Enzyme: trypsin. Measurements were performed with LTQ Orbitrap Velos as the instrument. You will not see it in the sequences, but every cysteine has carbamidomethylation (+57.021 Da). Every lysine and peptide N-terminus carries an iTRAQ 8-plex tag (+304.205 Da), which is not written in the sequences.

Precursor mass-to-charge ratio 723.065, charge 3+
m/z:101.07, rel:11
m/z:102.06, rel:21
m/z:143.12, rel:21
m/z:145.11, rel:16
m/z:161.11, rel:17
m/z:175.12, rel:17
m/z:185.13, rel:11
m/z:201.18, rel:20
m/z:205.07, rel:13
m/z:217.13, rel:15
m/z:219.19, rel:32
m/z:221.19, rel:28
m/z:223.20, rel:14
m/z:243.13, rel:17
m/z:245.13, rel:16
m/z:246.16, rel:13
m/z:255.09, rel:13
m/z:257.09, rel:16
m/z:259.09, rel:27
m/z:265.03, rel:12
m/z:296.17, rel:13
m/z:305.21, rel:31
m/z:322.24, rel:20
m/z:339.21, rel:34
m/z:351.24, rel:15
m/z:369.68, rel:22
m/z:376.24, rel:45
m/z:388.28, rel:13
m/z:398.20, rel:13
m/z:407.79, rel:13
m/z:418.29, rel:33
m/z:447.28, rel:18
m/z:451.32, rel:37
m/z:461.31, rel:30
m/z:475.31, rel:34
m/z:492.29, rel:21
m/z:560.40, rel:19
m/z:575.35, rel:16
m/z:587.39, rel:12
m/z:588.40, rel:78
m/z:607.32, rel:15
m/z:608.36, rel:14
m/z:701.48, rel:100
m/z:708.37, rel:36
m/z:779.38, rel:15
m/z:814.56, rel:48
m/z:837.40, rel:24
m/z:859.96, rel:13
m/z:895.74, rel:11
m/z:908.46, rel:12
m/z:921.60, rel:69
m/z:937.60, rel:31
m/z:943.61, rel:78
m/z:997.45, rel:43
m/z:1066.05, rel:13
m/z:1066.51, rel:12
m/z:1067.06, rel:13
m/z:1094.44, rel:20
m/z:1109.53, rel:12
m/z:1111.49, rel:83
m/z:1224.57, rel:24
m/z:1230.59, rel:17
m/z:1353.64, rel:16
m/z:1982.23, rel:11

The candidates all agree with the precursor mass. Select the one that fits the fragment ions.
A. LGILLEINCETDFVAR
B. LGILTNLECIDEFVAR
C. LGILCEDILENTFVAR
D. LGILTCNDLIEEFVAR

Chosen: A (LGILLEINCETDFVAR). Matched b and y fragment ions: 15 for A, 7 for B, 7 for C and 7 for D.

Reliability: very high, 99%
What each peak is: b4 = 701.48; y9 = 1111.49; b6 = 943.61; b3 = 588.40; b5 = 814.56; y8 = 997.45; y6 = 708.37; b2 = 475.31; b1 = 418.29; whole tag = 305.21; y10 = 1224.57; y7 = 837.40; y4 = 492.29; imm(E) = 102.06; y9-NH3 = 1094.44; a3 = 560.40; internal LE = 243.13; y1 = 175.12; y5 = 607.32; y2 = 246.16